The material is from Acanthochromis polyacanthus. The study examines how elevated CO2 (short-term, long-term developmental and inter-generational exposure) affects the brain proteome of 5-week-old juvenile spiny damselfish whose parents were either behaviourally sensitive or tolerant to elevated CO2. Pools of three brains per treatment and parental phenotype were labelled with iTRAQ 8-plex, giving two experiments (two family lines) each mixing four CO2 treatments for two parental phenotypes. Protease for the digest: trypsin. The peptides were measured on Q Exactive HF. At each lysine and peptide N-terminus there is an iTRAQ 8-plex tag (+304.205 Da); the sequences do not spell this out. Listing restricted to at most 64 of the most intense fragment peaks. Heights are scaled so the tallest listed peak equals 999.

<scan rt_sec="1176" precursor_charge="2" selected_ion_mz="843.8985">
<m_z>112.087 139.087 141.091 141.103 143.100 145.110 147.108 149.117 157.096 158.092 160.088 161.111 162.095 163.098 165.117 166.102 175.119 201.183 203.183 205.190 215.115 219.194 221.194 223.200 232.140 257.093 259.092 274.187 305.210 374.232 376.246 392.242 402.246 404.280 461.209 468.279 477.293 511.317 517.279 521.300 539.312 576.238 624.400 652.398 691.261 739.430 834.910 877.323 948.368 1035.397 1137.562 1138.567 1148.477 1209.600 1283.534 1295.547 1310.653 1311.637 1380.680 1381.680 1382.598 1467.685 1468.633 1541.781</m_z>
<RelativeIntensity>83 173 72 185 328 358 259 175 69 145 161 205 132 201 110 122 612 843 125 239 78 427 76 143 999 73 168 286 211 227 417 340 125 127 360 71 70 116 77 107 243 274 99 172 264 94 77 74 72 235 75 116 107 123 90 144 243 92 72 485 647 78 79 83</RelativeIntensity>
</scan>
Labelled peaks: 175.119 = y1 +R | 232.140 = y2 +G | 461.209 = y4 +ND | 576.238 = y5 +D | 691.261 = y6 +D | 877.323 = y8 +AD | 948.368 = y9 +A | 1035.397 = y10 +S | 1148.477 = y11 +I | 1295.547 = y12 +F | 392.242 = b1 +S | 539.312 = b2 +F | 652.398 = b3 +I | 739.430 = b4 +S | 158.092 = y1-NH3 | 215.115 = y2-NH3 | 521.300 = b2-H2O | 511.317 = a2 | 624.400 = a3 | 112.087 = imm R-NH3 | 305.210 = cleaved tag
Suggested sequence: SFISAADDDNDGR
Confidence: secure, 99%
Monoisotopic mass: 1685.7800 Da
Precursor mass error: +1.5 ppm
Matched intensity: 37%
Bonds covered: 10 of 12
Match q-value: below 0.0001
From protein: Parvalbumin (A0A3Q1EF77)
Protein positions: 85-97
Residues whose order the peaks leave open: A6-D7, N10-D11